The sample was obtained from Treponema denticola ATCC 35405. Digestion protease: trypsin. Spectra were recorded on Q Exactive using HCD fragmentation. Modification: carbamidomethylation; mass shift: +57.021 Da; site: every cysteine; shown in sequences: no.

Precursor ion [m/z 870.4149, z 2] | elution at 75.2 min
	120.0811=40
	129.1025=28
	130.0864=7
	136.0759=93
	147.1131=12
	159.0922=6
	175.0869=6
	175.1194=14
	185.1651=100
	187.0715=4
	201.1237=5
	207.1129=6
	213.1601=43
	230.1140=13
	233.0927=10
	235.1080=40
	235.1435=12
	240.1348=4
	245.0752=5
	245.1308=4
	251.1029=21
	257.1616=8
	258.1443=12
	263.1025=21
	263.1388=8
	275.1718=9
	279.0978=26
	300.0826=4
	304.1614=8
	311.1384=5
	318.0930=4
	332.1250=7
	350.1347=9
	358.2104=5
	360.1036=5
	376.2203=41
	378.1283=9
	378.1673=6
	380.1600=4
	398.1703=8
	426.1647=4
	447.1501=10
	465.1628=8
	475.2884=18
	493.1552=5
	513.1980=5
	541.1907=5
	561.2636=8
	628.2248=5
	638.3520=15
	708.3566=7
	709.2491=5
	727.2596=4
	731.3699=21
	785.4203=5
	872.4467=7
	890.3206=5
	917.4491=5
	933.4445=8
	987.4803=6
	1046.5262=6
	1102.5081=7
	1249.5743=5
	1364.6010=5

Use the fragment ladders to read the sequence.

The precursor's neutral mass is 1738.815 Da, given m/z 870.4149 and charge 2+.

Series: y; read from: C-terminus; start: water plus a proton (19.018):
y1 147.1131: +128.0953 = K
y2 275.1718: +128.0587 = Q
y4 475.2884: +200.1166 = a gap consistent with L/I + S, or T + V
y5 638.3520: +163.0636 = Y
y6 785.4203: +147.0683 = F
y7 872.4467: +87.0264 = S
y8 987.4803: +115.0336 = D
y9 1102.5081: +115.0278 = D
y10 1249.5743: +147.0662 = F
From: last y ion; to: whole peptide (MH+); difference: 490.25 = residues left unassigned

b ladder as read from the N-terminus, with a proton (1.007) as the base:
b2 213.1601: +212.1528 = a gap consistent with L/I + V
b3 376.2203: +163.0602 = Y
b ion 1364.6010: +988.3807 = residues left unassigned
What is left from the last b ion to MH+ less water: 357.21 = residues left unassigned

Given the precursor mass, the b ion at 376.2203 and the y ion at 1249.5743 break bonds that are 115.04 apart: D
Given the precursor mass, the b ion at 1364.6010 and the y ion at 475.2884 break bonds that are 99.06 apart: V
Given the precursor mass, the b ion at 1364.6010 and the y ion at 275.1718 break bonds that are 101.06 apart: T

So far the sequence reads {212.1528}YDFDDSFYVTQK, with masses in place of the unread parts.

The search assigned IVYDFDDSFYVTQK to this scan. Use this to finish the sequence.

IV accounts for the 212.1528 gap (calc. 212.152).
Its calculated mass is 1738.809 Da, and the precursor gives 1738.815.

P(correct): 99%
Peaks accounted for: 120.0811 (immonium F); 129.1025 (y1-H2O); 130.0864 (y1-NH3); 136.0759 (immonium Y); 147.1131 (y1); 185.1651 (a2); 201.1237 (int VT); 207.1129 (int SF-CO); 213.1601 (b2); 230.1140 (int TQ); 235.1080 (int SF); 235.1435 (int VY-CO); 251.1029 (int YD-CO); 257.1616 (y2-H2O); 258.1443 (y2-NH3); 263.1025 (int DF); 263.1388 (int VY); 275.1718 (y2); 279.0978 (int YD); 300.0826 (int DDS-H2O); 311.1384 (int FY); 318.0930 (int DDS); 332.1250 (int DSF-H2O); 350.1347 (int DSF); 358.2104 (b3-H2O); 376.2203 (b3); 378.1283 (int DFD); 378.1673 (int VYD); 380.1600 (int SFY-H2O); 398.1703 (int SFY); 426.1647 (int YDF); 465.1628 (int FDDS); 475.2884 (y4); 493.1552 (int DFDD); 513.1980 (int DSFY); 541.1907 (int YDFD); 638.3520 (y5); 785.4203 (y6); 872.4467 (y7); 987.4803 (y8); 1102.5081 (y9); 1249.5743 (y10); 1364.6010 (b11)